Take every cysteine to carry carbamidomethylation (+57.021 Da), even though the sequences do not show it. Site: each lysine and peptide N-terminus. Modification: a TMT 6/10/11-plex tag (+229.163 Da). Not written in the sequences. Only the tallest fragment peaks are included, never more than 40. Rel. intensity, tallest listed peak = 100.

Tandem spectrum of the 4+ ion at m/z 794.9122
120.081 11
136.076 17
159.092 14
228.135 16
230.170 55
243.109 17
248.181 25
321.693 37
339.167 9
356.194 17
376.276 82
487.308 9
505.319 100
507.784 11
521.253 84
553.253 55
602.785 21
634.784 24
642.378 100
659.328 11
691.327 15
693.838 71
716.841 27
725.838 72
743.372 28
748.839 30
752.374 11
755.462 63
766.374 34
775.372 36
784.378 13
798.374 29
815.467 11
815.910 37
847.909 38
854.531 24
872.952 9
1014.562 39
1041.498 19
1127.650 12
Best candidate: RM(+15.99)PCAEDYLS(+27.99)VVLNQLCVLHEK
Assignment confidence: 0.75
Alternatives: RMP(+15.99)CAEDYLS(+27.99)VVLNQLCVLHEK (0.15)
Positional isomers that this scan does not fully resolve.
Measured neutral mass: 3175.620 Da
Fragment ions, taking the likeliest candidate: 136.076 [immonium Y], 228.135 [internal LN], 230.170 [tag ion], 243.109 [internal NQ], 321.693 [y3(2+)], 356.194 [internal LNQ], 376.276 [y1], 487.308 [y2-H2O], 505.319 [y2], 507.784 [y6(2+)], 553.253 [b7(2+)], 634.784 [b8(2+)], 642.378 [y3], 691.327 [b9(2+)], 748.839 [b10(2+)], 755.462 [y4], 798.374 [b11(2+)], 847.909 [b12(2+)], 854.531 [y5], 1014.562 [y6], 1041.498 [b7-CH4SO], 1127.650 [y7]

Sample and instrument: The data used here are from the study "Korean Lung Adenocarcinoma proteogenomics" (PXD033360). The sample was sourced from Homo sapiens. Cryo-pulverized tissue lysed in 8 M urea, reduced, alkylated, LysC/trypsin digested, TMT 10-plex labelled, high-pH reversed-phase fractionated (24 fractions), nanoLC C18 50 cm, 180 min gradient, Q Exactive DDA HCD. The digesting enzyme was trypsin. MS2 spectra: HCD, acquired on Q Exactive.